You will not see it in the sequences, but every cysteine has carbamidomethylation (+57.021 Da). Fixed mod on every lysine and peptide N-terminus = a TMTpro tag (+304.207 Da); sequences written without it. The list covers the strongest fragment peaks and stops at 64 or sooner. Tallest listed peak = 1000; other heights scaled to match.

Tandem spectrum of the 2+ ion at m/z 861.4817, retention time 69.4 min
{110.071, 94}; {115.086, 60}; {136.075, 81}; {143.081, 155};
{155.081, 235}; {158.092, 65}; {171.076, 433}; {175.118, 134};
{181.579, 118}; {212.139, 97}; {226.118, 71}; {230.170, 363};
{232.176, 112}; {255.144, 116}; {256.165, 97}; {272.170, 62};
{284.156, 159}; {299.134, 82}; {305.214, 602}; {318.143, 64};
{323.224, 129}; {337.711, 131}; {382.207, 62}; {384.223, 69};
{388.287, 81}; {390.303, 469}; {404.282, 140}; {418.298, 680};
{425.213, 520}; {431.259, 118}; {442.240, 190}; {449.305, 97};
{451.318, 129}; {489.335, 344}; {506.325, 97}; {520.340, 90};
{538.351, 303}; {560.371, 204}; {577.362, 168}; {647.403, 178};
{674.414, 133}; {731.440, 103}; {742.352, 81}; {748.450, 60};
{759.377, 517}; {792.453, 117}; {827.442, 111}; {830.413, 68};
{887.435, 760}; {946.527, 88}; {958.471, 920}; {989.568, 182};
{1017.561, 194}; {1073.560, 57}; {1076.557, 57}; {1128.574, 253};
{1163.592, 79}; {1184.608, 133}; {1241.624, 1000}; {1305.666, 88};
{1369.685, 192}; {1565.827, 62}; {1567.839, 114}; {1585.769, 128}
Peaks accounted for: cleaved tag (305.214) | a1 (390.303) | b1 (418.298) | y1 (451.318) | b2 (489.335) | y2-H2O (520.340) | y2 (538.351) | b3 (560.371) | b4 (647.403) | b5 (748.450) | y5 (827.442) | b9 (1184.608)
Plausible peptides:
1. IAASTFSSDSK (99%)
PTMs: only the fixed ones; Formula: C63[13C]14H126N14[15N]4O25; Matched intensity: 26%; Protein: U3 small nucleolar RNA-associated protein 18 homolog (Utp18, Q5SSI6); Position in protein: 381-391; Protein's organism: Mus musculus

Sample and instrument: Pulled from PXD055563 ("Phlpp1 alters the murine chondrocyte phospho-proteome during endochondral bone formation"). The sample was taken from Mus musculus. Sample conditions: material: chondrocytes; extract: total protein (unenriched); fraction: 10. The protease here was trypsin. The instrument used was Orbitrap Fusion Lumos.